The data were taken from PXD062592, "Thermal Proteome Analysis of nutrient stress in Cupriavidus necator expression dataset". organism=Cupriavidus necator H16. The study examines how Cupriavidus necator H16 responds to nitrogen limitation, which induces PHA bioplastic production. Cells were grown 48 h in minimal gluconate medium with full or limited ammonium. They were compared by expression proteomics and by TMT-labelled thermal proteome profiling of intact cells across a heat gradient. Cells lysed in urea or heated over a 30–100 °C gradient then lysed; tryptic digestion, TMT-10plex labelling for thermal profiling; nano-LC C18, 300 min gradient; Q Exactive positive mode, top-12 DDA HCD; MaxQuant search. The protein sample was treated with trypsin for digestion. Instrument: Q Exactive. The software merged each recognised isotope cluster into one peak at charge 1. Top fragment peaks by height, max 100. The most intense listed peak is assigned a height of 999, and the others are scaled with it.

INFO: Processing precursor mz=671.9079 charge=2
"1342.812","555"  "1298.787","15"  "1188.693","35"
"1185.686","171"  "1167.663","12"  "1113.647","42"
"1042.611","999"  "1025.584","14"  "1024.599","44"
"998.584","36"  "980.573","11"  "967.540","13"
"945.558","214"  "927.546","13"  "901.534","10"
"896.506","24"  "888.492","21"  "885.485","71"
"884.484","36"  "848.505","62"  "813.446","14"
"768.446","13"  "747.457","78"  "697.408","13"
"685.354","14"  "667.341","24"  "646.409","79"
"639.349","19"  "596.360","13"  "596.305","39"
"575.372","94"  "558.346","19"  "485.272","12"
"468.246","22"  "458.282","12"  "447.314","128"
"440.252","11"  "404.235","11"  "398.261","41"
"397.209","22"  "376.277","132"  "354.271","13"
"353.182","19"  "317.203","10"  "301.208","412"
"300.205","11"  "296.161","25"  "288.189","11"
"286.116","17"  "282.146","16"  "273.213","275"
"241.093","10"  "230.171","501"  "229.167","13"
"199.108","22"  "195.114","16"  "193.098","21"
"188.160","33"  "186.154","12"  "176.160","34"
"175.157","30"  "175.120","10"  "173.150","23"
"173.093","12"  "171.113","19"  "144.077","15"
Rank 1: (tmt)-APPTTAQAK(tmt)
Confidence in the match: confident, 99%
Next best: none found
Mods: a TMT 6/10/11-plex tag on the N-terminus and a TMT 6/10/11-plex tag on K9; Chemical formula: C54[13C]8H105N13[15N]2O17; Matched intensity: 82%; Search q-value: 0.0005; Neutral mass: 1341.801 Da; Residues the ladder does not order: none
Interpreted peaks:
  171.11 int PT-CO
  173.09 int TA
  195.11 int PP
  199.11 int PT
  230.17 tag ion
  273.21 a1
  296.16 int PPT
  301.21 b1
  376.28 y1
  397.21 int PPTT
  398.26 b2
  447.31 y2
  468.25 int PPTTA
  558.35 y3-NH3
  575.37 y3
  596.31 int PPTTAQ
  596.36 b4
  646.41 y4
  697.41 b5
  747.46 y5
  768.45 b6
  848.51 y6
  896.51 b7
  927.55 y7-H2O
  945.56 y7
  967.54 b8
  1024.60 y8-H2O
  1025.58 y8-NH3
  1042.61 y8
  1342.81 p